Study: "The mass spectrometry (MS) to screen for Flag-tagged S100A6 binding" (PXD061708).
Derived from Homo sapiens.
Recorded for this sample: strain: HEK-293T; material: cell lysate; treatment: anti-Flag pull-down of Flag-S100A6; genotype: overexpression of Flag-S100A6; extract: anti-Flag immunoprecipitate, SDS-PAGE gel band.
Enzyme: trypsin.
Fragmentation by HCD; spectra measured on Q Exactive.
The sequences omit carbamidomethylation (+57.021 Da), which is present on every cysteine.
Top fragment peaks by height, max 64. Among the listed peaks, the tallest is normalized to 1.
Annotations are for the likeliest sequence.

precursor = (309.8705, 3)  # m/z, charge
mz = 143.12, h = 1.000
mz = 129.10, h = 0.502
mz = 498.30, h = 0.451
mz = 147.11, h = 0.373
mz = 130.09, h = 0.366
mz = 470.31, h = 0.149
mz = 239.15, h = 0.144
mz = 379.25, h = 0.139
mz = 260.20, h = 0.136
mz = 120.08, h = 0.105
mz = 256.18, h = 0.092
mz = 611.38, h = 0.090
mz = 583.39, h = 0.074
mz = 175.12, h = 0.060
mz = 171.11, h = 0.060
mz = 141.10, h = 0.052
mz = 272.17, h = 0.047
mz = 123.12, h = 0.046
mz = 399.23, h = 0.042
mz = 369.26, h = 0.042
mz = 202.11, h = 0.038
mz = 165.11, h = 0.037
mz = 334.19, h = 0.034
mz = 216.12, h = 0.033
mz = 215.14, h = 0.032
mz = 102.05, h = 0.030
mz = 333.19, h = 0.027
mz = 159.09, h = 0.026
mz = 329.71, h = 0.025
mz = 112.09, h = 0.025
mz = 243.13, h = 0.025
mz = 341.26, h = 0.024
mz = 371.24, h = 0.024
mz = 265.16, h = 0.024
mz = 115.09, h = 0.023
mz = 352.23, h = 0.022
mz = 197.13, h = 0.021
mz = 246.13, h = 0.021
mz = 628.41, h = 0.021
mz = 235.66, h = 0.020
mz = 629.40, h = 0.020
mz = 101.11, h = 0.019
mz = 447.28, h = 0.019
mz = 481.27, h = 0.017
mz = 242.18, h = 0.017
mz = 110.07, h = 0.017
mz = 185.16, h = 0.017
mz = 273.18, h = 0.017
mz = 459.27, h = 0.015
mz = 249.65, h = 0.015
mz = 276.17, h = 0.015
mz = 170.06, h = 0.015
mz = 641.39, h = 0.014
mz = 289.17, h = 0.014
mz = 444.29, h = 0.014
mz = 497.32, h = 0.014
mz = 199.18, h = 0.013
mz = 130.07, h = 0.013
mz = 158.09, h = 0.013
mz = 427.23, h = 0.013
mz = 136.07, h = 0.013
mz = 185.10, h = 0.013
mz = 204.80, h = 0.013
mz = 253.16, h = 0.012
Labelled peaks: y1 +K at 147.11; y2 +L at 260.20; b3 +RIV at 369.26; b4 +E at 498.30; b4 2+ at 249.65; y1-H2O at 129.10; y1-NH3 at 130.09; y2-H2O at 242.18; b2-NH3 at 253.16; b3-NH3 at 352.23; b4-NH3 at 481.27; a3 at 341.26; a4 at 470.31; immonium K at 101.11; immonium E at 102.05; immonium R-NH3 at 112.09
Top candidate: RIVEGILK
Probability correct: 0.98
Mods: none; Elemental formula: C42H78N12O11; Calculated monoisotopic mass: 926.5913 Da; Intensity explained: 45%; Bond coverage: 4 of 7; Protein match: Elongin-B (ELOB, Q15370); Location: 29-36; Precursor neutral mass: 926.590 Da